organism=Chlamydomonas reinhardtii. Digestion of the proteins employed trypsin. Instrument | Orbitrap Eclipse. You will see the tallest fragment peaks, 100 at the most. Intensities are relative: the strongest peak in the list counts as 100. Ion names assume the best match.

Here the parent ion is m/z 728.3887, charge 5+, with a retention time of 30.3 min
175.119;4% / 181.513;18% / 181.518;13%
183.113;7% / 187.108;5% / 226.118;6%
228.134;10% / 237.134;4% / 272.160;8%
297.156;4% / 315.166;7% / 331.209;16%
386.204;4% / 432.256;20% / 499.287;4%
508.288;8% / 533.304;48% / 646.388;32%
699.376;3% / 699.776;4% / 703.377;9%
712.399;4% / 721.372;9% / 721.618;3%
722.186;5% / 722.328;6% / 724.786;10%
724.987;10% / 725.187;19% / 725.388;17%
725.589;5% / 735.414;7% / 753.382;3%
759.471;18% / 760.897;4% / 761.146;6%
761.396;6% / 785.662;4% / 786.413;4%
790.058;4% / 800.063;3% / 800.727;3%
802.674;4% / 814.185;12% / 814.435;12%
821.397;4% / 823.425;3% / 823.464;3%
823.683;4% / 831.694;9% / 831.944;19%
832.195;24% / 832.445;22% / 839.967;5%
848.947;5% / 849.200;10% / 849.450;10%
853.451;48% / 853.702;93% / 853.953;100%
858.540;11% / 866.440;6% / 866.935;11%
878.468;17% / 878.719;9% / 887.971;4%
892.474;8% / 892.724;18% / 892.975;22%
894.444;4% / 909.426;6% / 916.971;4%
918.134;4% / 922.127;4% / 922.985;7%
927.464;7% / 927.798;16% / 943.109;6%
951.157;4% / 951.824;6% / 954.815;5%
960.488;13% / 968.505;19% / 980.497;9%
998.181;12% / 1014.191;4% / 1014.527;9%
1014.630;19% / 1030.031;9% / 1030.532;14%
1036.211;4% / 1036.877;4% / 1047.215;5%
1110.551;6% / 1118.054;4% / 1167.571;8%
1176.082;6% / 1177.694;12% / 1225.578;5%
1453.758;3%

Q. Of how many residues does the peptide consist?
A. Residues: 35.

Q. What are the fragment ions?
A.
- y1, 175.119
- b3, 228.134
- int(SAI), 272.160
- b4-H2O, 297.156
- b4, 315.166
- y3, 331.209
- b5, 386.204
- y4, 432.256
- b6, 499.287
- y5, 533.304
- y6, 646.388
- prec-H2O^5, 724.786
- prec-NH3^5, 724.987
- prec-NH3^5 isotope, 725.187
- prec-NH3^5 2nd isotope, 725.388
- prec-NH3^5 3rd isotope, 725.589
- b8, 735.414
- y7, 759.471
- y15++, 839.967
- y8, 858.540
- b18++, 866.440
- b18++ isotope, 866.935
- b26+++, 894.444
- b19++, 922.985
- b27+++, 927.464
- b27+++ isotope, 927.798
- b28+++, 960.488
- y27+++, 968.505
- b20++, 980.497
- b29+++, 998.181
- y28+++, 1014.191
- y28+++ isotope, 1014.527
- y10, 1014.630
- b21++, 1030.031
- b21++ isotope, 1030.532
- y29+++, 1047.215
- y11, 1177.694

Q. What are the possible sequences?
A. AGVSAIVHPGGSLRDQDAIDVC[Carbamidomethyl]NKYGVVLLTTGVR 99%

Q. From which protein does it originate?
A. MGS-like domain-containing protein (CHLRE_12g537581v5, A0A2K3D597), residues 485 to 519.